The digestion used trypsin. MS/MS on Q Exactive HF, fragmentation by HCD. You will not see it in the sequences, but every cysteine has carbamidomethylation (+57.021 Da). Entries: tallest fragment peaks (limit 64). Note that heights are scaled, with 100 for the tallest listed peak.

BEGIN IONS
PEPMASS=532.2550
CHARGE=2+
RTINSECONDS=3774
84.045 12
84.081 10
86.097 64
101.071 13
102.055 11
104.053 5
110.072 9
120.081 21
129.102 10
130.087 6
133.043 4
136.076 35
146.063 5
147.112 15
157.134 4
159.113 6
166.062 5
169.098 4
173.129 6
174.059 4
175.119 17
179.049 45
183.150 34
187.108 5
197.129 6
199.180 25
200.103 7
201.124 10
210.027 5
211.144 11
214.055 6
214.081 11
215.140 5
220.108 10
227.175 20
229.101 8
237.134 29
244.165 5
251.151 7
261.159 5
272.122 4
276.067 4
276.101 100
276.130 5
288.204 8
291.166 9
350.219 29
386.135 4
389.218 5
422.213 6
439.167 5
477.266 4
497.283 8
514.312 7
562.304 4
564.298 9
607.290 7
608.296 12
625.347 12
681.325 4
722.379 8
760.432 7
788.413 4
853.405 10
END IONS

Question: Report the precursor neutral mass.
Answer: A neutral mass of 1062.495 Da follows from (m/z − 1.00728) × 2.

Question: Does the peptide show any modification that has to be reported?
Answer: Negative.

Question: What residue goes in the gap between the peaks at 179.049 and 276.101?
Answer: A gap of 97.052 fits proline (P), residue mass 97.053.

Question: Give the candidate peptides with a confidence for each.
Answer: VHLFQYPC
Probability: 98%

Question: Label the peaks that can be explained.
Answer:
y2 276.101
imm L/I 86.097
y1 179.049
imm Y 136.076
b2 237.134
b3 350.219
imm F 120.081
imm Q 101.071
imm Q-17 84.045
b5 625.347
imm H 110.072
b4 497.283
int(HL) 251.151
int(LFQ) 389.218
y3 439.167
int(LF) 261.159
imm C(cam) 133.043
b6 788.413

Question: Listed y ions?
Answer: y1, y2 and y3.

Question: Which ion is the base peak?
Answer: Identity of m/z 276.101: y2 - the last 2 residues (PC), charge 1+.